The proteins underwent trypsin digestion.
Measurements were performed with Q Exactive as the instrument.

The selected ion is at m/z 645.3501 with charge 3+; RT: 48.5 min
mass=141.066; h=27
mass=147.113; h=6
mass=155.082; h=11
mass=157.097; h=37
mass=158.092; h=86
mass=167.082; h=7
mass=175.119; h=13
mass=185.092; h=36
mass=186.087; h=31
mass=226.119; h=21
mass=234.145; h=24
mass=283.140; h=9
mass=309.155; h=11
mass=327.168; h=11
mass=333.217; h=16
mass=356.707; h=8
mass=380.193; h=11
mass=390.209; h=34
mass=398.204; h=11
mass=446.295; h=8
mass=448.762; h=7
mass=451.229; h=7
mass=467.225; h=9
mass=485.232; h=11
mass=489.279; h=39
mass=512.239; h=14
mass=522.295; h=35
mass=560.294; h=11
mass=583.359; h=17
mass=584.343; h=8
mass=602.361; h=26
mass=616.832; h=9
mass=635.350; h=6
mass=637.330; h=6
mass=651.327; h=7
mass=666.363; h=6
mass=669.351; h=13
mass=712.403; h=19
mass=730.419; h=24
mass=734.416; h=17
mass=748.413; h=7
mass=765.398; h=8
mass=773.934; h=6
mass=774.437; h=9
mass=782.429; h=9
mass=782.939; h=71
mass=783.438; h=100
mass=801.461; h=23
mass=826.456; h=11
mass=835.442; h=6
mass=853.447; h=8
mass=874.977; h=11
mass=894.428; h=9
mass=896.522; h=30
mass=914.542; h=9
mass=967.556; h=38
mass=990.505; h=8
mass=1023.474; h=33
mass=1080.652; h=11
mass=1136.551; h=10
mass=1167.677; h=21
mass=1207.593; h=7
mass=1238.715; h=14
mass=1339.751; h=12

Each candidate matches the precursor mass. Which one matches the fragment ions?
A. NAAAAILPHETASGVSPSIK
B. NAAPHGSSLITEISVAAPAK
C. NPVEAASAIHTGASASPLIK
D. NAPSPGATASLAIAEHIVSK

D, namely NAPSPGATASLAIAEHIVSK. Matched b and y ion counts: 4 for A, 3 for B, 4 for C and 23 for D.

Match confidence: high
Peak annotations: 147.113: y1, 155.082: int. PG, 157.097: int. PS-CO, 158.092: a2, 167.082: int. PS-H2O, 185.092: int. PS, 186.087: b2, 226.119: int. PGA, 234.145: y2, 283.140: b3, 327.168: int. PGAT, 333.217: y3, 356.707: y6 2+, 380.193: int. EHI, 398.204: int. PGATA, 446.295: y4, 448.762: y8 2+, 451.229: int. IAEH, 467.225: b5, 583.359: y5, 584.343: y11 2+, 712.403: y6, 734.416: y15 2+, 773.934: y16-H2O 2+, 774.437: y16-NH3 2+, 782.939: y16 2+, 783.438: y7, 826.456: y17 2+, 874.977: y18 2+, 896.522: y8, 967.556: y9, 1080.652: y10, 1167.677: y11, 1238.715: y12, 1339.751: y13
Probably co-isolated: VEHGLTQEELAQLVGASR (3+, m/z 646.34): 175.119: y1, 390.209: y4, 489.279: y5, 602.361: y6, 637.330: b6, 730.419: y7, 801.461: y8, 894.428: b8, 914.542: y9, 1023.474: b9, 1207.593: b11